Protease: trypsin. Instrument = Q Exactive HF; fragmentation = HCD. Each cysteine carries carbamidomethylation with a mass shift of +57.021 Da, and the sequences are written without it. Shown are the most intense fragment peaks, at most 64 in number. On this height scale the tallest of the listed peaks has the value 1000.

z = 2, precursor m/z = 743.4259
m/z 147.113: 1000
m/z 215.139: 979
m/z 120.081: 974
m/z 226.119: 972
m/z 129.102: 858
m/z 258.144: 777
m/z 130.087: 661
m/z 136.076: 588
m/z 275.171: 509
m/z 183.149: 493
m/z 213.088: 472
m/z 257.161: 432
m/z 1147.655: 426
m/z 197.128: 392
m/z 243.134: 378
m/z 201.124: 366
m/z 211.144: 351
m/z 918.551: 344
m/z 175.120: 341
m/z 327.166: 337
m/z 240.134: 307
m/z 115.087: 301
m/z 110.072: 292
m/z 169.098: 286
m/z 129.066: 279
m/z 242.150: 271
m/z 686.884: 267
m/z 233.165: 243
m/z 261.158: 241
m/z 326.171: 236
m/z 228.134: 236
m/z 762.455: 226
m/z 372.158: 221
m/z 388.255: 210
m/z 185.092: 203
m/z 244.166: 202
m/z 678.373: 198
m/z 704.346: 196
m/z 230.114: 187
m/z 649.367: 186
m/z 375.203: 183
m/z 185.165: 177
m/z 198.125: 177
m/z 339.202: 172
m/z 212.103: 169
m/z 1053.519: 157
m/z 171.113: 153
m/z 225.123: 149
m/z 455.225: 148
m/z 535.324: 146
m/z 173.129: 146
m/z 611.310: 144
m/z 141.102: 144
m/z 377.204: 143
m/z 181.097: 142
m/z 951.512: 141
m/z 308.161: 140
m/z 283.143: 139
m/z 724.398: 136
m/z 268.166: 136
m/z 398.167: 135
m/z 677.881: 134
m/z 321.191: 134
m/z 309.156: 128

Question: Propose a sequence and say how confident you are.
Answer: LPQTQGVLNFIQK [99%]

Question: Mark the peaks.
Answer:
y1: 147.11
y2: 275.17
y3: 388.26
y4: 535.32
y5: 649.37
y6: 762.46
y10: 1147.66
y12^2+: 686.88
b2: 211.14
b3: 339.20
b7: 724.40
y1-H2O: 129.10
y1-NH3: 130.09
y2-H2O: 257.16
y2-NH3: 258.14
y12-H2O^2+: 677.88
y12-NH3^2+: 678.37
b3-H2O: 321.19
a2: 183.15
int PQT-H2O: 309.16
int PQT: 327.17
int LNF: 375.20
int PQTQ: 455.23
int PQTQGV: 611.31
imm(F): 120.08

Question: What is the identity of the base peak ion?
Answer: The ion at m/z 147.113 is y1, corresponding to the last residue (K), charge 1+.

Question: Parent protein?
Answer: Uncharacterized protein C18H9.6 (C18H9.6, Q09238, Caenorhabditis elegans), residues 4 to 16.

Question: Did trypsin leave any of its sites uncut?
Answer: None present.